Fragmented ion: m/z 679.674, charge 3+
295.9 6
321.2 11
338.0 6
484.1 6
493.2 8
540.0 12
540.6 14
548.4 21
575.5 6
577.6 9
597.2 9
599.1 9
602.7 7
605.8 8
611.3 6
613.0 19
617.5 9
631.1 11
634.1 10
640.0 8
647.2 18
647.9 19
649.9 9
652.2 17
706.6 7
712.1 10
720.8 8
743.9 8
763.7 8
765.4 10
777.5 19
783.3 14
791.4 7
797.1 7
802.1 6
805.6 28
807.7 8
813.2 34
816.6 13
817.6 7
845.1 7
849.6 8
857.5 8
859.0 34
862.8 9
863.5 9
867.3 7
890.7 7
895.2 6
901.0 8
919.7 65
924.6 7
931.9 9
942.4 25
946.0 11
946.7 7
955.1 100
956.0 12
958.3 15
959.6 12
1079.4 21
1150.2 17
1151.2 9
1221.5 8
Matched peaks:
y2: 321.2
y3: 484.1
y4: 597.2
y6: 813.2
y7: 942.4
y8: 1079.4
y10: 1221.5
y10^2+: 611.3
y14^2+: 805.6
y15^2+: 862.8
y16^2+: 919.7
y17^2+: 955.1
b10: 958.3
b11^2+: 548.4
b12^2+: 613.0
b14^2+: 720.8
b15^2+: 777.5
b16^2+: 859.0
b13-18^2+: 647.2
b17^3+ or y17-18^3+: 631.1
b17^2+ or y17-18^2+: 946.0
Proposed peptides:
#1 KALDSTTVAAHESEIYC(pam)K (more likely than not, 75%)
#2 something else (less likely, 25%)

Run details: Sample origin: Mus musculus. Sample details: material: heart ventricle lysate. Digestion: trypsin. Precursors were fragmented using CID; instrument: LTQ Orbitrap Discovery. Expect fragment mass errors of up to 0.5 m/z.